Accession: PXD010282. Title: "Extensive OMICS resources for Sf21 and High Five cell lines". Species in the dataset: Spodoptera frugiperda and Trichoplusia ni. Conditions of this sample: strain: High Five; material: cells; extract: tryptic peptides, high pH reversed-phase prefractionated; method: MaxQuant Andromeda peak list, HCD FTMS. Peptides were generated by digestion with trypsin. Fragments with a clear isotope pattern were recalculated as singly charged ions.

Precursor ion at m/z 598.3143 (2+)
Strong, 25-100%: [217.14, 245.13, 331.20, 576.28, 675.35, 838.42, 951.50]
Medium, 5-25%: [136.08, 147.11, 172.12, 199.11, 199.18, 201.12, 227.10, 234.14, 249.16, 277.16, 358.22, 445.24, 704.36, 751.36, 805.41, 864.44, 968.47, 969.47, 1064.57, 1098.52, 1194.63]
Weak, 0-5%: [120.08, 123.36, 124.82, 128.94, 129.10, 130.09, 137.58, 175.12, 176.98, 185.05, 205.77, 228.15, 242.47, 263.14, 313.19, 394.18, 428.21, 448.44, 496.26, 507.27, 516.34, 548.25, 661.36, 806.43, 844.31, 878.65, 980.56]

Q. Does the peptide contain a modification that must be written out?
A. No, none to report.

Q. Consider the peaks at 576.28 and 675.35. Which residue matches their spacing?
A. The interval measures 99.07 and matches valine (V), residue mass 99.07.

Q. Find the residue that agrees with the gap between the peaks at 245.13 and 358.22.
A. Here the gap is 113.09, a match for leucine or isoleucine (L/I) with its residue mass of 113.08.

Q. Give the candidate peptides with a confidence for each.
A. MLLYVMNPSK
Confidence: confident

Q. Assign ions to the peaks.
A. 147.11 y1; 234.14 y2; 331.20 y3; 445.24 y4; 576.28 y5; 675.35 y6; 838.42 y7; 951.50 y8; 245.13 b2; 358.22 b3; 129.10 y1-H2O; 130.09 y1-NH3; 313.19 y3-H2O; 428.21 y4-NH3; 217.14 a2; 249.16 int LY-CO; 263.14 int YV; 277.16 int LY; 394.18 int YVM; 507.27 int LYVM; 136.08 immonium Y

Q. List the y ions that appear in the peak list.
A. y1, y2, y3, y4, y5, y6, y7 and y8.

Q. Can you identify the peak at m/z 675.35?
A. The ion y6 gives the peak at m/z 675.35; it corresponds to the last 6 residues (VMNPSK), charge 1+.

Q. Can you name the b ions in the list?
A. b2 and b3.

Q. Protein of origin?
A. General transcription and DNA repair factor IIH helicase/translocase subunit XPB (SFRICE_006290, A0A2H1W7N6, Spodoptera frugiperda), residues 275 to 284; it is shared, with other genes numbering 2.